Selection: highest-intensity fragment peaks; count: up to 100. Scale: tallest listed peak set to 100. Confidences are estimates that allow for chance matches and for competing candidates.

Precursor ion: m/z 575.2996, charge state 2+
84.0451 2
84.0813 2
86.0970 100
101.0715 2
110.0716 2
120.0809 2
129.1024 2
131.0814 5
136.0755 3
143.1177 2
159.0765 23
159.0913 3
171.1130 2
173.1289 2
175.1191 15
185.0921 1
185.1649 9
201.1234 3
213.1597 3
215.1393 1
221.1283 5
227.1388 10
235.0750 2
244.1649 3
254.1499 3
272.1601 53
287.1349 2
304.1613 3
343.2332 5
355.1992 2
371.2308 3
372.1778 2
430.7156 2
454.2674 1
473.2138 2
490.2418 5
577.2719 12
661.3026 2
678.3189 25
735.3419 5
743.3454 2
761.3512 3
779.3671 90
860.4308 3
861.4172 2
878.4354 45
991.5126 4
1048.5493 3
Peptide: TGLVTTSWER
How sure: 99%
Mods: none | Precursor mass error: +1.8 ppm | Intensity explained: 91% | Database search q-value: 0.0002 | Protein match: DCC-interacting protein 13-beta (appl2.L, Q642Q2)
Identified fragments: immonium E-18 (84.05) | immonium L/I (86.10) | a2 (131.08) | int. GL-28 (143.12) | b2 (159.08) | immonium W (159.09) | int. GL (171.11) | int. VT-28 (173.13) | y1 (175.12) | int. LV-28 (185.16) | int. VT (201.12) | int. LV (213.16) | a3 (244.16) | b3-18 (254.15) | b3 (272.16) | y2-17 (287.13) | y2 (304.16) | a4 (343.23) | b4 (371.23) | y7-18^2+ (430.72) | b5-18 (454.27) | y3-17 (473.21) | y3 (490.24) | y4 (577.27) | y5 (678.32) | y6-18 (761.35) | y6 (779.37) | y7-18 (860.43) | y7-17 (861.42) | y7 (878.44) | y8 (991.51) | y9 (1048.55)

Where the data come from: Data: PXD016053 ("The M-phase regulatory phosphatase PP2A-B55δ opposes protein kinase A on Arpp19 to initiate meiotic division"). The biological source of the sample is Xenopus laevis. Cleavage enzyme: trypsin. Spectrometer: Q Exactive Plus.